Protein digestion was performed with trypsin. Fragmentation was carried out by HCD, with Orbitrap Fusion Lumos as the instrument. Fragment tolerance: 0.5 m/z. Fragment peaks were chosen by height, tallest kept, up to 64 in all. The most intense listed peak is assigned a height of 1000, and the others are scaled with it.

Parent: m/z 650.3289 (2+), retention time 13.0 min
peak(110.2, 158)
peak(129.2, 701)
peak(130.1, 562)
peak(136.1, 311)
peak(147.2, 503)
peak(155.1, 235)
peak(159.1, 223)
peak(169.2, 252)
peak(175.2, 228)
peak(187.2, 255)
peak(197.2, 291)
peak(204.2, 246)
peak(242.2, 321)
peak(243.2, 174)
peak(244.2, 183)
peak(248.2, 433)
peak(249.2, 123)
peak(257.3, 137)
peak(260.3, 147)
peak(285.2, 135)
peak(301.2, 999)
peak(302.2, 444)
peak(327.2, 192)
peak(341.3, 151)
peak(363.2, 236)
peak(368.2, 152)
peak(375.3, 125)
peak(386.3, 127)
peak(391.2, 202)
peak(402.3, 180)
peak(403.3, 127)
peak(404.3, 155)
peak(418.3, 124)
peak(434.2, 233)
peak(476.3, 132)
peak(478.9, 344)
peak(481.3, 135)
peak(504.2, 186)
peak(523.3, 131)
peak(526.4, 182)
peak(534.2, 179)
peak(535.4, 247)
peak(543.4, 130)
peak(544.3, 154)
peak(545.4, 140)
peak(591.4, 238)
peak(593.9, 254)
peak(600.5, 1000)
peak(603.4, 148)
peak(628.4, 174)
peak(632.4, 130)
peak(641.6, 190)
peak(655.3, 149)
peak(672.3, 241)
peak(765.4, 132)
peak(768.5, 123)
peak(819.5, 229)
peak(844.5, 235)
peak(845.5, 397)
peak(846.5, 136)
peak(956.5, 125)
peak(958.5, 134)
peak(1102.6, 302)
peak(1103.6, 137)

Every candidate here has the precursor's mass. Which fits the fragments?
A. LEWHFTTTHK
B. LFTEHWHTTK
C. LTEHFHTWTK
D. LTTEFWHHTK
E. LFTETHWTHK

C, LTEHFHTWTK. Per candidate, the matched b and y ions number 4 for A, 7 for B, 14 for C, 5 for D and 2 for E.

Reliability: confident, 99%
Peak labels: 129.2 [y1-H2O] | 147.2 [y1] | 248.2 [y2] | 478.9 [y7^2+] | 197.2 [b2-H2O] | 187.2 [a2] | 593.9 [y9^2+] | 535.4 [y4] | 672.3 [y5] | 434.2 [y3] | 819.5 [y6] | 159.1 [imm. W] | 641.6 [precursor-H2O^2+] | 628.4 [b5] | 110.2 [imm. H] | 481.3 [b4] | 765.4 [b6] | 543.4 [y8^2+] | 956.5 [y7]